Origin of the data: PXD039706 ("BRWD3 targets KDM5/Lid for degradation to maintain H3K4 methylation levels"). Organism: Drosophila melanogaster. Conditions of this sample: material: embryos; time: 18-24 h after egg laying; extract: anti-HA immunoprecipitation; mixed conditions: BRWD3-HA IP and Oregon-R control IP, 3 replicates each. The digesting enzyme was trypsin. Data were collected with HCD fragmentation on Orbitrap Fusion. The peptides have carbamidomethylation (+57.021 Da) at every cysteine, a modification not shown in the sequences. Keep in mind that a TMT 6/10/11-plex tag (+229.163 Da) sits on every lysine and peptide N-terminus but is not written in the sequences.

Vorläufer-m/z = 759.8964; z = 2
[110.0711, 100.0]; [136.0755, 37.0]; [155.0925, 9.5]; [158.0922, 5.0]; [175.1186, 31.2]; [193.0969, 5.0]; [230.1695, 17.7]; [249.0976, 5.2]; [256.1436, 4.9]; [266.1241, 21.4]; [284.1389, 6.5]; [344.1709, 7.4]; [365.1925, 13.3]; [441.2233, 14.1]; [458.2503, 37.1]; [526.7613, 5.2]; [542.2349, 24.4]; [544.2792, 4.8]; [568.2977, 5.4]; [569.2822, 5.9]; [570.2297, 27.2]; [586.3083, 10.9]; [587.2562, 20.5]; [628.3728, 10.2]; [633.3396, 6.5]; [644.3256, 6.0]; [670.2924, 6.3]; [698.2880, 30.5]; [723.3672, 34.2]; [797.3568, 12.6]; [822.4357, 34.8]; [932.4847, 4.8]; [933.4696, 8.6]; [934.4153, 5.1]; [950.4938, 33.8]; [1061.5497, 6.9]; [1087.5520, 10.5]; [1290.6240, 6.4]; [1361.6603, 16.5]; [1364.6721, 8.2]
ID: SSTGALEGQHFR (80%)
Precursor neutral mass: 1517.778 Da
Identified fragments: H immonium at 110.07 | y1+ at 175.12 | whole tag at 230.17 | b5+ at 633.34 | y5+ at 644.33 | y1-NH3+ at 158.09 | b8+ at 932.48